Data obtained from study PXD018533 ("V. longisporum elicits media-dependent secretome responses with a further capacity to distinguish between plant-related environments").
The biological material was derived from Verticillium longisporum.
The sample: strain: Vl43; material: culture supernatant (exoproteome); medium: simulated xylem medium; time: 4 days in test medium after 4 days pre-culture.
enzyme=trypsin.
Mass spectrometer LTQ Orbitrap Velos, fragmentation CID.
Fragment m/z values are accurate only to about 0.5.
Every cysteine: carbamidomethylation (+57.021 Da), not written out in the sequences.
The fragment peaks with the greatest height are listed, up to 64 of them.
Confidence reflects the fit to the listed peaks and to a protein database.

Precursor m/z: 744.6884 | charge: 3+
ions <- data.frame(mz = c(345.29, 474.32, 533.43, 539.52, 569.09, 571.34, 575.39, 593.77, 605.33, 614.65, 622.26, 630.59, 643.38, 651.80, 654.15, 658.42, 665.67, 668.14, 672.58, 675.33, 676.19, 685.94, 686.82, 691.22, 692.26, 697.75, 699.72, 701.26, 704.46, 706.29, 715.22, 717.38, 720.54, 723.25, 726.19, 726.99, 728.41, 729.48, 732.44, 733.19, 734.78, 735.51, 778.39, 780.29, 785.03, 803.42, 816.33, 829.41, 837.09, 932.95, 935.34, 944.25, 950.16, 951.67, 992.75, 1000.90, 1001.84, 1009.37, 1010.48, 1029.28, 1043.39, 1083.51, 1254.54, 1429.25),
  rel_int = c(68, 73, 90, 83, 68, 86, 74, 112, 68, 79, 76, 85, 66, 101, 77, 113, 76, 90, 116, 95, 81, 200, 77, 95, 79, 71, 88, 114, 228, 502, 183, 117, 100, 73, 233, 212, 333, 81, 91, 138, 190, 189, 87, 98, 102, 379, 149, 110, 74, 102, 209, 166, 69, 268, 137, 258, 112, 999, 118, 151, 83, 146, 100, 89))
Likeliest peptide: LVYGDGAGDTFM(+15.99)SVVETEIGR (very high)
Mods: oxidation on M12
Formula: C96H150N24O35S
Theoretical neutral mass: 2231.0416 Da
Precursor error: +0.8 ppm
Backbone bonds with an ion: 11 of 20
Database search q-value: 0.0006
From protein: Cyanide hydratase (HYQ45_015729, A0A8I2Z881)
Protein positions: 132-152
Measured neutral mass: 2231.043 Da
Order not shown by the fragments: L1-G6, A7-G8, D9-F11, G20-R21
Peak assignments:
m/z 345.29: y3
m/z 474.32: y4
m/z 569.09: y10^2
m/z 575.39: y5
m/z 605.33: b6
m/z 622.26: b12^2
m/z 665.67: b13^2
m/z 704.46: y6
m/z 706.29: b14-H2O^2
m/z 715.22: b14^2 or b8-H2O
m/z 733.19: b8
m/z 803.42: y7
m/z 829.41: b16^2
m/z 1000.90: b19^2